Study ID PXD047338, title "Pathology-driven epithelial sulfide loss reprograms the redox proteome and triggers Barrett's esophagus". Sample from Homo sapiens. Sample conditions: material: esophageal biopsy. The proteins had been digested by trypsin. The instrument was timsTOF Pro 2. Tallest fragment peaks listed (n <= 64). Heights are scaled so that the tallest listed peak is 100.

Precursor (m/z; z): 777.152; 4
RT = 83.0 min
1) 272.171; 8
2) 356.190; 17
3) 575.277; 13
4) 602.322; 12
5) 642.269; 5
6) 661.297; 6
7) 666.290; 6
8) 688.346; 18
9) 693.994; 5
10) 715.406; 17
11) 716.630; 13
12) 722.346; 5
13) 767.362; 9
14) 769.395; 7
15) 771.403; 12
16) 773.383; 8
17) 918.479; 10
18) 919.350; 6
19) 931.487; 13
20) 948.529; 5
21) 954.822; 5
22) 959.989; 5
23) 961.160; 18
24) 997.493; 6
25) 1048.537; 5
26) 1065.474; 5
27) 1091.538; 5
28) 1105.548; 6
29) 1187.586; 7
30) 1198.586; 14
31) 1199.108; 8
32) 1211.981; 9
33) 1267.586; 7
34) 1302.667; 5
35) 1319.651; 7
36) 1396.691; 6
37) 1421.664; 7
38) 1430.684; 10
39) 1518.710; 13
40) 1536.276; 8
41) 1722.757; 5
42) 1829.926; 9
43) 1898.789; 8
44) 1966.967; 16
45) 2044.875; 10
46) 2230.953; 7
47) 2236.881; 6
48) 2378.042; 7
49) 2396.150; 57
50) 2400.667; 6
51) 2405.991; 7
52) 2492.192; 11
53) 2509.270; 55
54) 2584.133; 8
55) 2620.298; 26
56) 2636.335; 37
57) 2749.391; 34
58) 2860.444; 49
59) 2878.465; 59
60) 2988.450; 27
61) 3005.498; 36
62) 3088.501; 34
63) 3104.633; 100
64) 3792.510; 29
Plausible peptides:
- VQQLQISVDQHGDNLKNTK(+27.99)SEIAELNR (30%)
- VQQLQISVDQHGDNLKNT(+27.99)KSEIAELNR (5%)
These differ only in where the modification sits.
Observed mass: 3104.579 Da
Annotated peaks (first sequence): b3 = 356.190, y5 = 602.322, y6 = 715.406, b14-NH3 2+ = 773.383, y8 = 931.487, y19 2+ = 1105.548, b21-NH3 2+ = 1187.586, y21 2+ = 1198.586, y11 = 1302.667, b13-H2O = 1430.684, y16 = 1829.926, y17 = 1966.967, y21 = 2396.150, y22-NH3 = 2492.192, y22 = 2509.270, y23-NH3 = 2620.298, y25-H2O = 2860.444, y25 = 2878.465, y26-H2O = 2988.450